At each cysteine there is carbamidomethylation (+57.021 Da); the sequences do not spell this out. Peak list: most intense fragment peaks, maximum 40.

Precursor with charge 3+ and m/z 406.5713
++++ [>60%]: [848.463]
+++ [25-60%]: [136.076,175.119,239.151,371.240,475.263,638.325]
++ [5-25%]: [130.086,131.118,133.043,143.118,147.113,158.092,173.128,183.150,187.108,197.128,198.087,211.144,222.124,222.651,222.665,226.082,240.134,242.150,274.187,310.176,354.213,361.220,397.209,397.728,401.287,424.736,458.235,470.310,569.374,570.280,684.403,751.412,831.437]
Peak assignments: 175.119 (y1), 274.187 (y2), 361.220 (y3), 475.263 (y4), 638.325 (y5), 751.412 (y6), 848.463 (y7), 424.736 (y7 2+), 242.150 (b2), 158.092 (y1-NH3), 458.235 (y4-NH3), 831.437 (y7-NH3), 183.150 (int PL-CO), 187.108 (int SV), 211.144 (int PL), 354.213 (int QKP), 136.076 (Imm-Y)
Possible identities:
1. LQKPLYNSVR (secure)
Modified residues: none
Formula: C55H92N16O15
Error: -0.6 ppm
Protein: Methionine aminopeptidase 2 (KK1_034029, A0A151RPI8)
Position in protein: 106-115
Protein's organism: Cajanus cajan
Residues the ladder does not order: L1-Q2

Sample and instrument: Taxonomy: Cajanus cajan. Conditions of this sample: material: leaf. Digestion was done with trypsin. The instrument in this experiment was Q Exactive HF.